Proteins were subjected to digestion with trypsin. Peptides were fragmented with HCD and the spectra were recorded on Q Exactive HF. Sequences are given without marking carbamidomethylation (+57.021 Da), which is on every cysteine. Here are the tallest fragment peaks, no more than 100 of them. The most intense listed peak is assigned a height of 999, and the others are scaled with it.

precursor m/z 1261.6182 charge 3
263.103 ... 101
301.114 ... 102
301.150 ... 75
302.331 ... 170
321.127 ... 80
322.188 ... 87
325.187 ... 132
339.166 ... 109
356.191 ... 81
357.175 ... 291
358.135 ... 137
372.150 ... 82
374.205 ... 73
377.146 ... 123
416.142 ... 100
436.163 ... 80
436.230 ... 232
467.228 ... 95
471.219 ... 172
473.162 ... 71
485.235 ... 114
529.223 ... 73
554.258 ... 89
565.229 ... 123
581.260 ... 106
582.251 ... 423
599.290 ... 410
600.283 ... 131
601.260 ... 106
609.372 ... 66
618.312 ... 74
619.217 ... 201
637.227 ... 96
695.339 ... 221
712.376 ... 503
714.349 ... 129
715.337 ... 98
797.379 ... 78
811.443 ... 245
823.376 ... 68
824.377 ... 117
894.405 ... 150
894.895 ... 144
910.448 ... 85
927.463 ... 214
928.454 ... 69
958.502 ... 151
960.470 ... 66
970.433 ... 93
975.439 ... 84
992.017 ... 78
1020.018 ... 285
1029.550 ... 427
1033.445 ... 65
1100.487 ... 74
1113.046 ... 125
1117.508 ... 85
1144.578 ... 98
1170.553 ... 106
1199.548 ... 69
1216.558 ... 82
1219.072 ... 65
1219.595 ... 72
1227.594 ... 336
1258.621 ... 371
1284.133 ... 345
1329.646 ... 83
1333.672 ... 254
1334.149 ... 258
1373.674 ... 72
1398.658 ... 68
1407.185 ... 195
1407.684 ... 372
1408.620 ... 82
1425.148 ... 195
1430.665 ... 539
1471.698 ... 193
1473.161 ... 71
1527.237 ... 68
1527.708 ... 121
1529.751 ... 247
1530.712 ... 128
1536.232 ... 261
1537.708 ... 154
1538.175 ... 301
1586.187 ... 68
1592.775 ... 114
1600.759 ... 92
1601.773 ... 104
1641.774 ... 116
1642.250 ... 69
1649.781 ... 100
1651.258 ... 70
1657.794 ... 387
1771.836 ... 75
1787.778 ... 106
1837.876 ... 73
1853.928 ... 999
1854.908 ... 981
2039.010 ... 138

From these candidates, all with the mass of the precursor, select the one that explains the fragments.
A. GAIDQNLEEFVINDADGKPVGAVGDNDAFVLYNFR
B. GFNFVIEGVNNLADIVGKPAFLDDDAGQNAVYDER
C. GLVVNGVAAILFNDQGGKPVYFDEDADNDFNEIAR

GAIDQNLEEFVINDADGKPVGAVGDNDAFVLYNFR, option A. Per candidate, the matched b and y ions number 33 for A, 1 for B and 1 for C.

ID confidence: 0.99
Identified fragments: 301.114 = internal NDA, 301.150 = internal DGK, 322.188 = y2, 325.187 = internal PVGA, 339.166 = b4-H2O, 356.191 = internal QNL, 357.175 = b4, 358.135 = internal DQN, 416.142 = internal NDAD, 436.230 = y3, 467.228 = b5-H2O, 471.219 = internal IDQN, 485.235 = b5, 581.260 = b6-H2O, 582.251 = b6-NH3, 599.290 = y4, 695.339 = b7-NH3, 712.376 = b7, 811.443 = y6, 824.377 = b8-NH3, 927.463 = y17²⁺, 958.502 = y7, 970.433 = b9, 1020.018 = y19²⁺, 1029.550 = y8, 1100.487 = b10-NH3, 1113.046 = y21²⁺, 1117.508 = b10, 1144.578 = y9, 1170.553 = y22²⁺, 1199.548 = b11-NH3, 1219.072 = y23-NH3²⁺, 1227.594 = y23²⁺, 1258.621 = y10, 1284.133 = y24²⁺, 1329.646 = b12, 1333.672 = y25²⁺, 1373.674 = y11, 1398.658 = y26-NH3²⁺, 1407.185 = y26²⁺, 1407.684 = y26²⁺ 13C, 1430.665 = y12, 1471.698 = y27²⁺, 1527.237 = b30-H2O²⁺, 1527.708 = b30-NH3²⁺, 1529.751 = y13, 1536.232 = b30²⁺, 1592.775 = b31²⁺, 1600.759 = y14, 1601.773 = y14 13C, 1649.781 = y30²⁺, 1657.794 = y15, 1853.928 = y17, 1854.908 = y34-NH3²⁺, 2039.010 = y19